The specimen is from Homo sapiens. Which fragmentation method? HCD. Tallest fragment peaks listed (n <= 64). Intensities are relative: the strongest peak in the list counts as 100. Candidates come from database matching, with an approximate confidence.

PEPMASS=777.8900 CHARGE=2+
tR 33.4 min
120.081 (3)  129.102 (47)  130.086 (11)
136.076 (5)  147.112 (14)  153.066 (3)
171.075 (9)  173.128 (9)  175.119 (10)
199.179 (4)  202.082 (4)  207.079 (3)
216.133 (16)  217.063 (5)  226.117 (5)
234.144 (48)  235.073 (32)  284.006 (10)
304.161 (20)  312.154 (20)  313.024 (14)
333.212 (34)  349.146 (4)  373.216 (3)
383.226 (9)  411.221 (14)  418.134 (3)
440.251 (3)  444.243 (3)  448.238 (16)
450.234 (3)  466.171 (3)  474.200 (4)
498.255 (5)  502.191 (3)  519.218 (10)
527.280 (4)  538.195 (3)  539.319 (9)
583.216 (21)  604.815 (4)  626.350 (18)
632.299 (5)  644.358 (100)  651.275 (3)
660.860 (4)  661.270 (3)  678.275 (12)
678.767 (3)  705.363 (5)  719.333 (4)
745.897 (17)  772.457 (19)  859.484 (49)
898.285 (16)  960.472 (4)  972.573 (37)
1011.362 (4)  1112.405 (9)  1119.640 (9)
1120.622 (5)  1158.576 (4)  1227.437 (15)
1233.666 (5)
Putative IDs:
1. M[Oxidation]SSNFLSKPVDVSK [99%]
Modified residues: oxidation on M1
Chemical formula: C67H111N17O23S
Calculated mass: 1553.7759 Da
Precursor mass error: -6.7 ppm
Bonds covered: 10 of 13
Precursor neutral mass: 1553.765 Da
Peak labels: y6 at 644.358 | y8 at 859.484 | y2 at 234.144 | y1-H2O at 129.102 | y9 at 972.573 | y3 at 333.212 | b2 at 235.073 | b5 at 583.216 | int. PVD at 312.154 | y7 at 772.457 | y6-H2O at 626.350 | prec-CH4SO 2+ at 745.897 | y4 at 448.238 | y2-H2O at 216.133 | int. PVDV at 411.221 | y1 at 147.112 | y1-NH3 at 130.086 | b5-CH4SO at 519.218 | y10 at 1119.640 | b2-CH4SO at 171.075 | b2-H2O at 217.063 | b6-CH4SO at 632.299 | int. PVDVS at 498.255 | int. SNF at 349.146 | b11-CH4SO at 1158.576 | int. SN at 202.082 | b7-CH4SO at 719.333 | y12 2+ at 660.860 | a2 at 207.079 | int. KPVD at 440.251 | F immonium at 120.081 | b4-H2O at 418.134